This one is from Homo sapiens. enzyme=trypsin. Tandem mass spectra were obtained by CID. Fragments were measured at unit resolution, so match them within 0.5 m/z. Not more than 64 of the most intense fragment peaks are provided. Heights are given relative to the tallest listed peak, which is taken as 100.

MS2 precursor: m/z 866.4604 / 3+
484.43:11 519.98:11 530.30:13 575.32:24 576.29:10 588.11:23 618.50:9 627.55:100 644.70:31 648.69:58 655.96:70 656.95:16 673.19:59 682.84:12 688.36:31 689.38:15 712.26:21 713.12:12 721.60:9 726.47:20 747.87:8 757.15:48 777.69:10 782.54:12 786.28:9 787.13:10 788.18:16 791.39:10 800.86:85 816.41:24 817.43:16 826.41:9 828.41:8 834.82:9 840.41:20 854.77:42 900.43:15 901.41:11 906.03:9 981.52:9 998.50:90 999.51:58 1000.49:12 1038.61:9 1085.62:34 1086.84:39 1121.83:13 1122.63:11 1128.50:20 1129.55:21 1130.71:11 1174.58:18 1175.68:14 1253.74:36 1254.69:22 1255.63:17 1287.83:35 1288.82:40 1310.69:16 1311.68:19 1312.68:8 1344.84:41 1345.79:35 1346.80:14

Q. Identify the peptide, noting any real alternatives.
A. {"[TMT6plex]-FVVIQNEDLGPASPLDSTFYR": 0.90}

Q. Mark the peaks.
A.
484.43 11 ?
519.98 11 ?
530.30 13 ?
575.32 24 b3
576.29 10 b3 13C
588.11 23 ?
618.50 9 ?
627.55 100 y11++
644.70 31 ?
648.69 58 ?
655.96 70 y12++
656.95 16 ?
673.19 59 y5 or b10++
682.84 12 ?
688.36 31 b4
689.38 15 b4 13C
712.26 21 y13++ or b11-H2O++
713.12 12 ?
721.60 9 b11++
726.47 20 ?
747.87 8 ?
757.15 48 b12++
777.69 10 ?
782.54 12 ?
786.28 9 ?
787.13 10 ?
788.18 16 y6
791.39 10 ?
800.86 85 b13++
816.41 24 b5
817.43 16 b5 13C
826.41 9 ?
828.41 8 ?
834.82 9 y15++
840.41 20 ?
854.77 42 ?
900.43 15 ?
901.41 11 ?
906.03 9 ?
981.52 9 y8-NH3
998.50 90 y8
999.51 58 y8 13C
1000.49 12 ?
1038.61 9 ?
1085.62 34 y9
1086.84 39 ?
1121.83 13 b19-H2O++
1122.63 11 ?
1128.50 20 ?
1129.55 21 ?
1130.71 11 ?
1174.58 18 b8
1175.68 14 b8 13C
1253.74 36 y11
1254.69 22 y11 13C
1255.63 17 ?
1287.83 35 b9
1288.82 40 ?
1310.69 16 y12
1311.68 19 ?
1312.68 8 ?
1344.84 41 b10
1345.79 35 b10 13C
1346.80 14 ?

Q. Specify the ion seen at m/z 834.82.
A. It is y15++ at m/z 834.82: the last 15 residues (EDLGPASPLDSTFYR), charge 2+.

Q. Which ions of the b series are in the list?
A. b3, b4, b5, b8, b9, b10, b11, b12 and b13.

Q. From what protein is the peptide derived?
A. Receptor tyrosine-protein kinase erbB-2 (ERBB2, P04626), residues 986 to 1006.